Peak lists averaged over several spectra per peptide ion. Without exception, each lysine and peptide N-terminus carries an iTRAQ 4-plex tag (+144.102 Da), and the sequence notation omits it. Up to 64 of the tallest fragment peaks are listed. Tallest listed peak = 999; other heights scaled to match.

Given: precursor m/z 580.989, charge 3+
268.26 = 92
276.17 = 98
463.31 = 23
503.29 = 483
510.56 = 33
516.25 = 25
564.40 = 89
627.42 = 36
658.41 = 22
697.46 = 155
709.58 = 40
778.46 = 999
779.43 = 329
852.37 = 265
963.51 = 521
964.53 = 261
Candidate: GTTVFQPGLLAEAHR
Estimated confidence: low
Fragment matches: 503.29 [b4], 778.46 [b6], 779.43 [b6 iso1], 963.51 [y9], 964.53 [y9 iso1]

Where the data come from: Sample origin: Arabidopsis thaliana. Acquired with CID fragmentation. Fragment masses are of low resolution, good to about 0.5 m/z.